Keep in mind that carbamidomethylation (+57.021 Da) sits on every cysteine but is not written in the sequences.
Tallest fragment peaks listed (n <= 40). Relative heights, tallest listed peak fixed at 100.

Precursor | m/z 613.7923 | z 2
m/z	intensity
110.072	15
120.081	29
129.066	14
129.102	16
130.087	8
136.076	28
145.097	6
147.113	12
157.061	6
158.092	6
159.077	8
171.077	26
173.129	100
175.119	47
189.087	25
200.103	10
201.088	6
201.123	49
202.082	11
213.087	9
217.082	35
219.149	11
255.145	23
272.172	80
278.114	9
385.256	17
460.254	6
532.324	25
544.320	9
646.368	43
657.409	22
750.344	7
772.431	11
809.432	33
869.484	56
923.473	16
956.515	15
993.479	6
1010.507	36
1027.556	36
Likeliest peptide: TDSNYNFIPR (prob. 99%)
Modifications: none; Monoisotopic mass: 1225.5728 Da; Precursor mass error: -2.2 ppm; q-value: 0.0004; Neutral mass: 1225.570 Da
Peak annotations: 175.119 y1, 272.172 y2, 385.256 y3, 532.324 y4, 646.368 y5, 809.432 y6, 923.473 y7, 1010.507 y8, 217.082 b2, 158.092 y1-NH3, 255.145 y2-NH3, 993.479 y8-NH3, 189.087 a2, 202.082 int(SN), 278.114 int(NY), 120.081 immonium F, 136.076 immonium Y

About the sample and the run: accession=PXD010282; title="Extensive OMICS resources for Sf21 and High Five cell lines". The study covers Spodoptera frugiperda and Trichoplusia ni. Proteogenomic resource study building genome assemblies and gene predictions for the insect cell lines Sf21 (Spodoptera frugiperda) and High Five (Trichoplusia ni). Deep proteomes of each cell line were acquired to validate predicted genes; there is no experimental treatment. Sample details: strain: Sf21; material: cells; extract: tryptic peptides, high pH reversed-phase prefractionated; method: MaxQuant Andromeda peak list, HCD FTMS. Protease used: trypsin. Note that fragments of known charge are reported as if singly charged.